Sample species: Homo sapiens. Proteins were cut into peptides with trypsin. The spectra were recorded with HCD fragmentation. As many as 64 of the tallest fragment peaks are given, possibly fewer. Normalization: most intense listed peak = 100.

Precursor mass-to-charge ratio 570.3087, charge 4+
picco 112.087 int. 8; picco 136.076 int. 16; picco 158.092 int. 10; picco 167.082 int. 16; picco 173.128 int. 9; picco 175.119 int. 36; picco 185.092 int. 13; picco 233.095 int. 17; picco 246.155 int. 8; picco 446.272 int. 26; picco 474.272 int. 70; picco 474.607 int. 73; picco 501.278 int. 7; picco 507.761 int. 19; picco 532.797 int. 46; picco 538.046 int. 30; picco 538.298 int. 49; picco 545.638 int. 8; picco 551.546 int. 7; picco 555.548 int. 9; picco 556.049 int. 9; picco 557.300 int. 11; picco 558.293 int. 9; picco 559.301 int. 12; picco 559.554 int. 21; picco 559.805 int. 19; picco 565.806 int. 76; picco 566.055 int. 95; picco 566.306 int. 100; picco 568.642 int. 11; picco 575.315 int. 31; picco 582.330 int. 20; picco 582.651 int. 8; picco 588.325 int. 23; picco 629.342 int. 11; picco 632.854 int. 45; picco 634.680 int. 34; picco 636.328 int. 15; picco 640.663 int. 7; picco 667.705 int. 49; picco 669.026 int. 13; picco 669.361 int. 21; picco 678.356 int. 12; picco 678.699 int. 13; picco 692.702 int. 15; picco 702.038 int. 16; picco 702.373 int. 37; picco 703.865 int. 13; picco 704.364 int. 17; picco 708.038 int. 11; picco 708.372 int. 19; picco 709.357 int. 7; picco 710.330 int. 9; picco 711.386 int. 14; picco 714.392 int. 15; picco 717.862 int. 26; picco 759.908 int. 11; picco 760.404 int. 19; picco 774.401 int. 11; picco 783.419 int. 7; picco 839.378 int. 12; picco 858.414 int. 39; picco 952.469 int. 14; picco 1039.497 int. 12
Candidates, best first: {"EMVRQVDRTVGYLRESIAR": "99%"}
Mods: none; Calculated monoisotopic mass: 2277.2012 Da; Share of listed intensity explained: 71%; Cleavages seen: 15 of 18; Protein: Ectonucleotide pyrophosphatase/phosphodiesterase family member 7 (ENPP7, Q6UWV6); Species: Homo sapiens; Order taken from the database: M2-R4, V6-D7
Labelled peaks: imm. R-NH3 = 112.087, imm. Y = 136.076, y1-NH3 = 158.092, y1 = 175.119, a2 = 233.095, y2 = 246.155, y4 = 446.272, y12 3+ = 474.272, y12 3+ isotope = 474.607, b8 2+ = 507.761, y9 2+ = 532.797, y18 4+ = 538.046, y18 4+ isotope = 538.298, y14 3+ = 545.638, y5-H2O = 557.300, prec-H2O 4+ = 565.806, prec-NH3 4+ = 566.055, prec-NH3 4+ isotope = 566.306, b14 3+ = 568.642, y5 = 575.315, y10 2+ = 582.330, y15 3+ = 588.325, y11 2+ = 632.854, b11 2+ = 636.328, b16 3+ = 640.663, b17 3+ = 678.356, b18 3+ = 702.038, b18 3+ isotope = 702.373, y6-NH3 = 714.392, b12 2+ = 717.862, y13-NH3 2+ = 759.908, y13-NH3 2+ isotope = 760.404, b13 2+ = 774.401, b7 = 858.414